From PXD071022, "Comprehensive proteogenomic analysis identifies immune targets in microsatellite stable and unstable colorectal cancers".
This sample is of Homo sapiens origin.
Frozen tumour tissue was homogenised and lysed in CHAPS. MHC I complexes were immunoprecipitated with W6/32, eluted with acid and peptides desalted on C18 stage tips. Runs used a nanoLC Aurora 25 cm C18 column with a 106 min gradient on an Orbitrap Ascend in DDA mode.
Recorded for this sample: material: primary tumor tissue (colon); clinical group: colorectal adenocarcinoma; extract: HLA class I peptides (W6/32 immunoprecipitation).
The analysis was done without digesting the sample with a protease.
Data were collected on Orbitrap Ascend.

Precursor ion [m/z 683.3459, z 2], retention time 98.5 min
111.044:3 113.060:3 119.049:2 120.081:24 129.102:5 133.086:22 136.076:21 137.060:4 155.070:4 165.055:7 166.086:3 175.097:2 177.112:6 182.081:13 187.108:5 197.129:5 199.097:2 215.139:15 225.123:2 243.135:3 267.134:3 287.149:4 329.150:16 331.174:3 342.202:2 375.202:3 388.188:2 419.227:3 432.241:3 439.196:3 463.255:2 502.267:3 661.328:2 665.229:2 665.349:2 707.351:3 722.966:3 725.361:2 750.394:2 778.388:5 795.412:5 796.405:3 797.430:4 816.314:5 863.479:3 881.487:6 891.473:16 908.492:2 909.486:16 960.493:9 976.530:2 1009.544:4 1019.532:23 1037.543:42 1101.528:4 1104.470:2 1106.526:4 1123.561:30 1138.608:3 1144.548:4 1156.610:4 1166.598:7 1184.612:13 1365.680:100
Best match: ELYYRAIQFY
Conf.: 99%
PTMs: none
Elemental formula: C67H92N14O17
Precursor error: +0.6 ppm
Bond coverage: 8 of 9
Species: Homo sapiens
Residues whose order the peaks leave open: E1-L2
Identified fragments: [(1365.680, "parent"), (1037.543, "b_8"), (1123.561, "y_8"), (120.081, "immonium F"), (1019.532, "b_8-H2O"), (136.076, "immonium Y"), (329.150, "y_2"), (891.473, "b_7-H2O"), (909.486, "b_7"), (215.139, "a_2"), (1184.612, "b_9"), (182.081, "y_1"), (960.493, "y_7"), (1166.598, "b_9-H2O"), (881.487, "a_7"), (778.388, "b_6-H2O"), (1009.544, "a_8"), (797.430, "y_6"), (1156.610, "a_9"), (1106.526, "y_8-NH3"), (439.196, "y_3-H2O"), (796.405, "b_6"), (707.351, "b_5-H2O"), (243.135, "b_2"), (225.123, "b_2-H2O"), (725.361, "b_5"), (388.188, "b_3-H2O")]